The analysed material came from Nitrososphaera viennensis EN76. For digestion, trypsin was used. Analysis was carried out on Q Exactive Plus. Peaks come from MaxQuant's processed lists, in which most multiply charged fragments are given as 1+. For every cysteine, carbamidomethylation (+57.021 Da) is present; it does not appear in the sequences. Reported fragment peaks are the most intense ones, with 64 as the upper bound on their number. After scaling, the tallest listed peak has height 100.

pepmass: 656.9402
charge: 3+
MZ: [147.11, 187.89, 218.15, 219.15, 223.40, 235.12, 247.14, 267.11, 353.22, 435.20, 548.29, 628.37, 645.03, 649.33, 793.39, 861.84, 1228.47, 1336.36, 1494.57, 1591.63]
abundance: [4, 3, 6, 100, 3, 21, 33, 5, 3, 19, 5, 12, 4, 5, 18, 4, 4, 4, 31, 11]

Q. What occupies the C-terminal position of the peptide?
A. Lysine (K).

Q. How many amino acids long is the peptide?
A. Peptide length = 17 residues.

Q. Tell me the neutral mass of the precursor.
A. 1967.799 Da, calculated as (m/z − 1.00728) × 3.

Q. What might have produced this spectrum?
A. FVMPHECDCGSTLGCAK - very strong

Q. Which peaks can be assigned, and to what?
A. 219.15 a2 | 247.14 b2 | 1494.57 y13 | 235.12 internal PH | 435.20 y4 | 793.39 y8 | 1591.63 b14 | 218.15 y2 | 548.29 y5 | 267.11 internal HE | 649.33 y6 | 861.84 y15^2+ | 1228.47 y11 | 147.11 y1

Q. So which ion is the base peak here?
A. The annotation at m/z 219.15 is a2, which stands for the first 2 residues (FV), charge 1+, minus CO.

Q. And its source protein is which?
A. DNA-directed RNA polymerase subunit Rpo3 (rpoD, A0A060HFP5), residues 77 to 93.

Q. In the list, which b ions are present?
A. b2 and b14.